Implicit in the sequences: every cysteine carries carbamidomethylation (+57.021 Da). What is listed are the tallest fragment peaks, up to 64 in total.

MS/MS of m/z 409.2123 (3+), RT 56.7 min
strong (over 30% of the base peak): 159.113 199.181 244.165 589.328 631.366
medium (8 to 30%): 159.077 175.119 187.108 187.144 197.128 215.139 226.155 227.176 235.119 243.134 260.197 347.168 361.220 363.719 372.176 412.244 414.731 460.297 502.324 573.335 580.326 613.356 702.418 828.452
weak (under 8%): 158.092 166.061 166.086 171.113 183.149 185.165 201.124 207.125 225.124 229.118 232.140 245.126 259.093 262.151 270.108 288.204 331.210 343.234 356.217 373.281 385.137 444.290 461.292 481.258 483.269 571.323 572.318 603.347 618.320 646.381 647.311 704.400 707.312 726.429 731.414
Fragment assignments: 159.077: b2, 226.155: y2-H2O, 244.165: y2, 270.108: b3-H2O, 343.234: y3, 363.719: y6++, 385.137: b4-H2O, 412.244: y7++, 726.429: y6
Candidate sequences:
1. GTEDPHFVVPK - likely
Observed mass: 1224.615 Da

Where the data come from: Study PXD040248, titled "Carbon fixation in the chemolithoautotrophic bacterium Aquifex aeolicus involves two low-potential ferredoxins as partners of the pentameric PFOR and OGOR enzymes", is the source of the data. Sampled organism(s): Aquifex aeolicus. Experimental condition: strain: VF5; material: cells; medium: SME mineral medium with thiosulfate under H2/CO2; time: late exponential phase; extract: total protein extract (5% SDS), S-Trap digestion. Proteins were proteolysed with trypsin. Measured on Q Exactive (HCD).